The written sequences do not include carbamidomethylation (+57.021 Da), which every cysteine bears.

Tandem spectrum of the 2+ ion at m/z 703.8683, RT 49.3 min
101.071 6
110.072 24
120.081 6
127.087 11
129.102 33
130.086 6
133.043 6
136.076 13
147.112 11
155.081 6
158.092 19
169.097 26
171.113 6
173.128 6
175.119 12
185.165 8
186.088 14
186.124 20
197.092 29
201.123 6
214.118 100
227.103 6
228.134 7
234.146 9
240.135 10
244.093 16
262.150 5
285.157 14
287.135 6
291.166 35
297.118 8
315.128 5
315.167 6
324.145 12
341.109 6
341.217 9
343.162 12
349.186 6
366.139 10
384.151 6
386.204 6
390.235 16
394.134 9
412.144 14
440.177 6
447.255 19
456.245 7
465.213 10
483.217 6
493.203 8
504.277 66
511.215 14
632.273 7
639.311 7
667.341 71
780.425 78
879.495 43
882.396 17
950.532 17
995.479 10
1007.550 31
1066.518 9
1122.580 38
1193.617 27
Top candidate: VNAN(deam)GAVLYGGVGSK 99%
Modified residues: deamidation on N4; Elemental formula: C61H99N17O21; Theoretical neutral mass: 1405.7201 Da; Precursor error: +1.4 ppm; Intensity explained: 72%; Cleavages seen: 13 of 14; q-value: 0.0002; Residues the ladder does not order: V1-N2
Marked peaks:
147.112 y1
234.146 y2
291.166 y3
390.235 y4
447.255 y5
504.277 y6
667.341 y7
780.425 y8
879.495 y9
950.532 y10
1007.550 y11
1122.580 y12
1193.617 y13
214.118 b2
285.157 b3
129.102 y1-18
130.086 y1-17
197.092 b2-17
440.177 b5-17
511.215 b6-17
186.124 a2
158.092 int. NA-28
171.113 int. AV
186.088 int. NA
228.134 int. GAV
244.093 int. AN(deam)G
315.128 int. AN(deam)GA
341.217 int. GAVL
343.162 int. N(deam)GAV
136.076 Imm-Y

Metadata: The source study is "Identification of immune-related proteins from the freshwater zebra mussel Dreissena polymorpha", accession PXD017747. The sample is from Dreissena polymorpha. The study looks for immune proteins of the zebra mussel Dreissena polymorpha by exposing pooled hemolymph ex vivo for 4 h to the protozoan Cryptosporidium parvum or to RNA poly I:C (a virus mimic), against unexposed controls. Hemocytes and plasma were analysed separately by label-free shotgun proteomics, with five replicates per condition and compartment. The peptides come from proteins digested with trypsin. Instrument of acquisition: Q Exactive HF.